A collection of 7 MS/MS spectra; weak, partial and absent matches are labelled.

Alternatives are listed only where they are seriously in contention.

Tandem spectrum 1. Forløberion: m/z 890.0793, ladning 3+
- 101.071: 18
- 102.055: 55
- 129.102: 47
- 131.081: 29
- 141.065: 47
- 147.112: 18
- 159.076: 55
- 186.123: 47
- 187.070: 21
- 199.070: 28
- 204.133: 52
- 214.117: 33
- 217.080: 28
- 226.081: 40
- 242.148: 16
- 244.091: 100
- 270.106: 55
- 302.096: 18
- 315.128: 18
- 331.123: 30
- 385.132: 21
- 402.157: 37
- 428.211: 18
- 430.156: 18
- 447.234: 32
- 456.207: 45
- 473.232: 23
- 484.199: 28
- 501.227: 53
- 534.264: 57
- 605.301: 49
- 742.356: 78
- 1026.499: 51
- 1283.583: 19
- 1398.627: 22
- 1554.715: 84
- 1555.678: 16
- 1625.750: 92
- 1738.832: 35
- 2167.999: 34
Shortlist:
1) DEEGYMKMGFNATFEVKTSNELK (15%)
2) EGGEVGRVANSLSVM(+15.99)MERVMEDEK (5%)
3) EGGEVGRVANSLSVMM(+15.99)ERVMEDEK (5%)
4) something else (75%)
Measured neutral mass: 2667.216 Da
Peak annotations (best match): immonium E at 102.055, y1-H2O at 129.102, a2 at 217.080, y1 at 147.112

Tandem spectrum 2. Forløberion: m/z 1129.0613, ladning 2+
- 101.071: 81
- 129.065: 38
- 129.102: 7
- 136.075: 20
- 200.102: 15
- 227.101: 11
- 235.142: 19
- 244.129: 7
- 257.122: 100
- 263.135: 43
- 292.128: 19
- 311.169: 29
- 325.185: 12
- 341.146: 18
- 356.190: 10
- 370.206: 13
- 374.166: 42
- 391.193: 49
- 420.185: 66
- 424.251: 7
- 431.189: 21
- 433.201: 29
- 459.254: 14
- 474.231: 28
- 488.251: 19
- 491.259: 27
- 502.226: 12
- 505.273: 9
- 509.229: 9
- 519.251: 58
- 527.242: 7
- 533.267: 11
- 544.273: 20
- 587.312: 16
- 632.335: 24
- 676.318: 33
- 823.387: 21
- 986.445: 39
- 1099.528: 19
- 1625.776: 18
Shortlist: unassigned
Measured neutral mass: 2256.108 Da

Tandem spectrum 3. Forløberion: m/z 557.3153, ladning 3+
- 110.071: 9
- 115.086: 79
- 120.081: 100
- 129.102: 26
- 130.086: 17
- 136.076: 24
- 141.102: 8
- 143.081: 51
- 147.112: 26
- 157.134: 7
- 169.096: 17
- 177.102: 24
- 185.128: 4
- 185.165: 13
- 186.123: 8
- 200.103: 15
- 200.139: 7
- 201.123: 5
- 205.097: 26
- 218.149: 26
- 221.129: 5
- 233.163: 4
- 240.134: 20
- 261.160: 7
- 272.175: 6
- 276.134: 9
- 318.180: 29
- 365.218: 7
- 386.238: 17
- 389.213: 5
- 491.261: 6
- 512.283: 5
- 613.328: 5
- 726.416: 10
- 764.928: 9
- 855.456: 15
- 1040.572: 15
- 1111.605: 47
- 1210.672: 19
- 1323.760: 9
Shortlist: no confident match
Measured neutral mass: 1668.924 Da

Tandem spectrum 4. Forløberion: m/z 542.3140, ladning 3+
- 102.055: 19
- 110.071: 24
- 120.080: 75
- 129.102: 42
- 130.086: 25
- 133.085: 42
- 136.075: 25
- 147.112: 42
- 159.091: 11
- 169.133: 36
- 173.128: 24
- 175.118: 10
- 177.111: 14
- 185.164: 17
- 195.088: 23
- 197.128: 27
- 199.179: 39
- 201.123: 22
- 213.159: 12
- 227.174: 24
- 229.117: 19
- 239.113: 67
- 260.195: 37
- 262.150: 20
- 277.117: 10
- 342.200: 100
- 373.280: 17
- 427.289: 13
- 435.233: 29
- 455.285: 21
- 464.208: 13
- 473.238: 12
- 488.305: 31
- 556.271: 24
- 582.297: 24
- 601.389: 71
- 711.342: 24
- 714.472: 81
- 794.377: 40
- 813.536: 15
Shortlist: no peptide assigned
Measured neutral mass: 1623.920 Da

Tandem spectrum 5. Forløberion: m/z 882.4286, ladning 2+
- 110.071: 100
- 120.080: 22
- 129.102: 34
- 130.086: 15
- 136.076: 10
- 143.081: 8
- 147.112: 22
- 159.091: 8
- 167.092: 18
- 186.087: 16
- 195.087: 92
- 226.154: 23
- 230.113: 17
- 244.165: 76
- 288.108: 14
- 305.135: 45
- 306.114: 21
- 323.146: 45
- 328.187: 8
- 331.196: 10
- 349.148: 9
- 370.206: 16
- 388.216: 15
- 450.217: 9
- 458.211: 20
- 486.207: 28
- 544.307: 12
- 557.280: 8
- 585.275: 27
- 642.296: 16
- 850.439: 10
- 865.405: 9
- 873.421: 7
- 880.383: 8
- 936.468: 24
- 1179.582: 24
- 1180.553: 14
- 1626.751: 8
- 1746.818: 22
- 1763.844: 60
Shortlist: no confident match
Measured neutral mass: 1762.843 Da

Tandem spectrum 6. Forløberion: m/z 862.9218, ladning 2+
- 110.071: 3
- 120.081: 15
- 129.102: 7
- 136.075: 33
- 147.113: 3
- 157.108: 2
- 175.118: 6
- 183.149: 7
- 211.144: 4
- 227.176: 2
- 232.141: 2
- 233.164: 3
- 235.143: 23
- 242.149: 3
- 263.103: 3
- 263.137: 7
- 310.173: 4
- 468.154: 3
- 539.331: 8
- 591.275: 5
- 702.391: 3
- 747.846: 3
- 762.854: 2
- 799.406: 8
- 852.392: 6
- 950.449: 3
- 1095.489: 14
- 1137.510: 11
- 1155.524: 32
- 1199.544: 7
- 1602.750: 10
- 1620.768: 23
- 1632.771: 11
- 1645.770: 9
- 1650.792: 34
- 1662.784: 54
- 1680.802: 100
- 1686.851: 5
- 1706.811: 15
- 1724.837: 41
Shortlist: no peptide assigned
Measured neutral mass: 1723.829 Da

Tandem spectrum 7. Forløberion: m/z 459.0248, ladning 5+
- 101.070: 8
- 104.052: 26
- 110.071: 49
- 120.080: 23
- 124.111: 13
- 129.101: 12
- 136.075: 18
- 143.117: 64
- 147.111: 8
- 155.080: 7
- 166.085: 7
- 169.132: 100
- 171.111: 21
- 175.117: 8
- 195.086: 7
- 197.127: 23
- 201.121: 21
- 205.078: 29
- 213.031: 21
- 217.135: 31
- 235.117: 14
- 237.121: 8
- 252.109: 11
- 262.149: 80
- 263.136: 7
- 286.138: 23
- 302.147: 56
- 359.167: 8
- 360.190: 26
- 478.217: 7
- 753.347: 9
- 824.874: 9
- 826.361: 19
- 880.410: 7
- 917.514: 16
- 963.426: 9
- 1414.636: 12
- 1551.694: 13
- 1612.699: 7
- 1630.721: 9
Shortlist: no peptide assigned
Measured neutral mass: 2290.088 Da

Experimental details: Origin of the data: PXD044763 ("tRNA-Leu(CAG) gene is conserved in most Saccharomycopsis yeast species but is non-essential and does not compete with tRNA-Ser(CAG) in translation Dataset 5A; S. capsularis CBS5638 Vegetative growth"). The sample material stems from Saccharomycopsis capsularis. Proteolysis was carried out with trypsin. The mass spectrometer was Q Exactive. These are deconvoluted peaks, so an ion of higher charge, the precursor included, can appear at its 1+ m/z.